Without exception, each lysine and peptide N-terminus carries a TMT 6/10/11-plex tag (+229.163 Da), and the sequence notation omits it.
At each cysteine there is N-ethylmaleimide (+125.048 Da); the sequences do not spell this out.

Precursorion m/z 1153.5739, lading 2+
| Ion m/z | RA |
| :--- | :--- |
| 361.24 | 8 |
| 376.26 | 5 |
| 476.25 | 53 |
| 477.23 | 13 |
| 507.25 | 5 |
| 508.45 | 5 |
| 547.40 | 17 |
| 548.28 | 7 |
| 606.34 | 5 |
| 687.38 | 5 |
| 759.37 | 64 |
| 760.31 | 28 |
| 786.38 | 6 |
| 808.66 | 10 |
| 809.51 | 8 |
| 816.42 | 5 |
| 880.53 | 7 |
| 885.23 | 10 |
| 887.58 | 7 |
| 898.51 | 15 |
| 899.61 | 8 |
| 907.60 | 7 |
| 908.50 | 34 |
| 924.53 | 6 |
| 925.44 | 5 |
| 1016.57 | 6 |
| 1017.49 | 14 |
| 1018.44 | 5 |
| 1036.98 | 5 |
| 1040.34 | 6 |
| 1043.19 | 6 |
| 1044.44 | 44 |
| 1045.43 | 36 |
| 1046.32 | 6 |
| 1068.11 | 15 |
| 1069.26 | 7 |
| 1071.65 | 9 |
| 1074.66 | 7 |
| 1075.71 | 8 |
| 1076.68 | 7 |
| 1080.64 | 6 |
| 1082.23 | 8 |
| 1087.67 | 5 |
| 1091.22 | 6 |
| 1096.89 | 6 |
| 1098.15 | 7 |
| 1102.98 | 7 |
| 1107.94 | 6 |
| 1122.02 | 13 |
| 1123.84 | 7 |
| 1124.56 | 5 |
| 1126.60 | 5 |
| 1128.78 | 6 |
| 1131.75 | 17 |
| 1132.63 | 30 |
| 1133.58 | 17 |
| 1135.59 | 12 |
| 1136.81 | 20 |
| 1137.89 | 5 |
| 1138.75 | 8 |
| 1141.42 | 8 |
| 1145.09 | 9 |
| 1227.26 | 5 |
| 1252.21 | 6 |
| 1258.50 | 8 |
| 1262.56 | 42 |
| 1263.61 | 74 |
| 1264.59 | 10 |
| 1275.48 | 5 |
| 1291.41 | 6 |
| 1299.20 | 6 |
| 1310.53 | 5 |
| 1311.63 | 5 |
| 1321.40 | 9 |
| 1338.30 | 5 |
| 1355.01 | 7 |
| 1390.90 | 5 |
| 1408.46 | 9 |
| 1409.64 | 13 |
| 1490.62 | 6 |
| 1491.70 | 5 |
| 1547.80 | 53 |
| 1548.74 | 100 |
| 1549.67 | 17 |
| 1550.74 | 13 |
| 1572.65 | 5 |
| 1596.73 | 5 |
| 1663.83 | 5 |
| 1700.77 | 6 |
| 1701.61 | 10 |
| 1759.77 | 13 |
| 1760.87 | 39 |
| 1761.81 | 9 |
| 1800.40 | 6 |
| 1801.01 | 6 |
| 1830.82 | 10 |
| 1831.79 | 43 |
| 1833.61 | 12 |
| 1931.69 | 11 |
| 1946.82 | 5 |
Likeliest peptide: MDAPDGCPPAVYEVMK
Confidence: near certain, 99%
Alternatives: -
Mods: only the fixed ones
Elemental formula: C96[13C]8H162N20[15N]2O30S3
Precursor error: +5.8 ppm
Matched intensity: 34%
Bond coverage: 11 of 15
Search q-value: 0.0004
Source protein: Tyrosine-protein kinase CSK (Csk, P41241)
Protein positions: 405-420
Precursor neutral mass: 2305.133 Da
Order taken from the database: P4-D5, P9-V11, Y12-E13
Annotation: b_5 = 759.37, y_11 = 1547.80, b_2 = 476.25, b_7 = 1044.44, y_9 = 1262.56, b_7 isotope = 1045.43, b_5 isotope = 760.31, b_3 = 547.40, y_5 = 898.51, b_2 isotope = 477.23, y_13 = 1759.77, y_14 = 1830.82, y_5 isotope = 899.61, b_1 = 361.24, b_8 = 1141.42, b_3 isotope = 548.28, a_7 = 1016.57, b_13 = 1700.77, y_3 = 606.34, b_6 = 816.42, y_2 = 507.25, y_1 = 376.26

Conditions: Sample source (organism): Mus musculus. Peptides were produced with trypsin as the protease. Fragmentation: CID; instrument: LTQ Orbitrap Velos. Fragment m/z values are accurate only to about 0.5.